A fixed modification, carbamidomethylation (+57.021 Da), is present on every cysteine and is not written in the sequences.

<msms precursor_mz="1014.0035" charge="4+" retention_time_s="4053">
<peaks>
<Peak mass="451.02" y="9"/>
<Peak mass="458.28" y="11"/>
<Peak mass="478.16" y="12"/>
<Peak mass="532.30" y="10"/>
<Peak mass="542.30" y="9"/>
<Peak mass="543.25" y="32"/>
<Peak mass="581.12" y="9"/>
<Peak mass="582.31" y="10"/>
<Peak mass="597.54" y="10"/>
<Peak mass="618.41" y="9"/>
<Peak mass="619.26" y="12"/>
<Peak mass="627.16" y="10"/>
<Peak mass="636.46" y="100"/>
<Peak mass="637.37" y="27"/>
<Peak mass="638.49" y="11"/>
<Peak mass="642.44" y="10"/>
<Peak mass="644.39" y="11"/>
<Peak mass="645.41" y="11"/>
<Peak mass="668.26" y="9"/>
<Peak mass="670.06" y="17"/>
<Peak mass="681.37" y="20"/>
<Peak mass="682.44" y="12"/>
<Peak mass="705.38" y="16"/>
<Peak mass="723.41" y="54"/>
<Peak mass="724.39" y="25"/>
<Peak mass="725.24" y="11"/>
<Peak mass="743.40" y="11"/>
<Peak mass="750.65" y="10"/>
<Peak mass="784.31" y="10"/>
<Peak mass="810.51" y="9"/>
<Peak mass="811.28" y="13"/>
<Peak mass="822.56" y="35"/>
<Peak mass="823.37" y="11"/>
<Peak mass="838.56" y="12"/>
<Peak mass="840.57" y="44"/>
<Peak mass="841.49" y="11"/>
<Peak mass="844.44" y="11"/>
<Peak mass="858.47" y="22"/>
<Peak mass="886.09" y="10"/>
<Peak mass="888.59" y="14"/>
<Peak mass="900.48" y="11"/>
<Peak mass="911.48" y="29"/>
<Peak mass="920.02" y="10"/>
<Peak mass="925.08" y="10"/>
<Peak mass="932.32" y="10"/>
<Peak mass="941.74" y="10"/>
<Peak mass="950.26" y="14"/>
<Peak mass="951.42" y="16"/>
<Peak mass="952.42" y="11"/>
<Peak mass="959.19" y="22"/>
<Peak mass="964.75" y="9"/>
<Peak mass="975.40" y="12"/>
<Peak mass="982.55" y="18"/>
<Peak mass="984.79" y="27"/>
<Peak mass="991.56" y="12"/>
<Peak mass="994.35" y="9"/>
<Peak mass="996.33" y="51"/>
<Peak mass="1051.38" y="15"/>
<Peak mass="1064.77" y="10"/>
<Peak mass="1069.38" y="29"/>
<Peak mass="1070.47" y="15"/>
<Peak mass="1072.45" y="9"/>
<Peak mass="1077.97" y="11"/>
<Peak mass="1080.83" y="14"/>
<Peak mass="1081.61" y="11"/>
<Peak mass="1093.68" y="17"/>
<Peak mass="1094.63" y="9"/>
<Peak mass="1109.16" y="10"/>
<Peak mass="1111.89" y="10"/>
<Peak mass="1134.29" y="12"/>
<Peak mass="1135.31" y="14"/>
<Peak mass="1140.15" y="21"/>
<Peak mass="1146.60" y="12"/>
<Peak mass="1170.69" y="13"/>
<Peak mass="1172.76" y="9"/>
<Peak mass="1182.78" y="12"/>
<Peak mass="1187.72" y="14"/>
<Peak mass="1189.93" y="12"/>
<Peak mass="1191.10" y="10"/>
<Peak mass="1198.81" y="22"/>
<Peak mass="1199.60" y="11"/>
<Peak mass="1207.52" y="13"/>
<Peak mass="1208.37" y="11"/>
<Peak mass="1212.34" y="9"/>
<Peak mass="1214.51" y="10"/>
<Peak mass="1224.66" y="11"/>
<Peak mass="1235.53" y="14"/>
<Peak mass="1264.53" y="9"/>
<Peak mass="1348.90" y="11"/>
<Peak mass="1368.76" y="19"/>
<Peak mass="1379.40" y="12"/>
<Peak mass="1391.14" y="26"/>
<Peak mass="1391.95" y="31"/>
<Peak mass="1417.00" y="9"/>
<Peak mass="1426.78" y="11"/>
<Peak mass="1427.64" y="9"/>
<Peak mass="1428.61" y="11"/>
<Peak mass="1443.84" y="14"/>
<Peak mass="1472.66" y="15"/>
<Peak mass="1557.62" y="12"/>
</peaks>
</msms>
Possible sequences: {"SVQVLIDGDKLPITYGAQDISAHDDGAYTGEVSGTMLSK at M+1": "65%", "SVQ(+0.98)VLIDGDKLPITYGAQDISAHDDGAYTGEVSGTMLSK": "10%", "SVQVLIDGDKLPITYGAQ(+0.98)DISAHDDGAYTGEVSGTMLSK": "10%"}
From protein: Triosephosphate isomerase (tpiA, U1GGV1) | Position in protein: 54-92 | Protein's organism: Cutibacterium granulosum
Ions assigned for the first candidate: 478.16 -> y4, 636.46 -> y6, 723.41 -> y7, 822.56 -> y8, 951.42 -> y9, 950.26 -> b18(2+), 618.41 -> y6-H2O, 637.37 -> y6 isotope, 724.39 -> y7 isotope, 823.37 -> y8 isotope, 952.42 -> y9 isotope

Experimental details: Source species: Cutibacterium granulosum DSM 20700. The digest was prepared with trypsin. The spectra come from Orbitrap Fusion Lumos, and fragmentation was by CID. Low-resolution MS/MS; allow 0.5 m/z on fragment masses.